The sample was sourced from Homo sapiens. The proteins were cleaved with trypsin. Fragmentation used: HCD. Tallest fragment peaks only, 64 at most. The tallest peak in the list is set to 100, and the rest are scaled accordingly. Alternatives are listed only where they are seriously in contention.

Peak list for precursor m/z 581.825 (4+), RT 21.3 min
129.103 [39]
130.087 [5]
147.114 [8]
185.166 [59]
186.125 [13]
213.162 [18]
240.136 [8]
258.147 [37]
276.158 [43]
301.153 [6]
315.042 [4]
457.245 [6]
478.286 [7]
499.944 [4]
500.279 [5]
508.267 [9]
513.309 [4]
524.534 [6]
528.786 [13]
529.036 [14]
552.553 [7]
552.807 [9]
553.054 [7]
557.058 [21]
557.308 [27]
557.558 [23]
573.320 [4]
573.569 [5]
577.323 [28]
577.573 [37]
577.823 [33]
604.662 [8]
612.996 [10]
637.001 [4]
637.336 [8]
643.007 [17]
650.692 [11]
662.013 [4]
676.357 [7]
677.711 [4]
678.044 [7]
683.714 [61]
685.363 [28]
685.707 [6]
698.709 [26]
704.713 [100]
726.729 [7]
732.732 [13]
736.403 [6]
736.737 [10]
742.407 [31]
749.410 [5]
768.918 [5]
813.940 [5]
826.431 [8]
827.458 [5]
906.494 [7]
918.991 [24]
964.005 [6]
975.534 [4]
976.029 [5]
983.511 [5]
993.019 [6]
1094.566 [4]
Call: VLGKDGKEKPKEERPNKDEK (confidence 99%)
Theoretical neutral mass: 2323.2496 Da
Explained intensity: 77%
Bonds covered: 11 of 19
Observed mass: 2323.271 Da
Order taken from the database: G6-K7, P10-E12, E13-D18
Annotation:
704.713	y18³⁺
683.714	b18³⁺
185.166	a2
276.158	y2
129.103	y1-H2O
258.147	y2-H2O
577.573	prec-NH3⁴⁺
577.823	prec-NH3⁴⁺ iso1
742.407	y19³⁺
577.323	prec-H2O⁴⁺
685.363	y11²⁺
557.308	y19⁴⁺ iso1
557.558	y19⁴⁺ iso2
557.058	y19⁴⁺
213.162	b2
643.007	y16³⁺
529.036	y18⁴⁺ iso1
528.786	y18⁴⁺
186.125	internal GK
508.267	y8²⁺
147.114	y1
604.662	y15³⁺
726.729	b19³⁺
676.357	y11-H2O²⁺
906.494	y15²⁺
478.286	b9²⁺
964.005	y16²⁺
685.707	y17³⁺
457.245	y11³⁺
301.153	internal GKD
749.410	y12²⁺
130.087	y1-NH3
500.279	y12³⁺ iso1
813.940	y13²⁺
499.944	y12³⁺
513.309	b5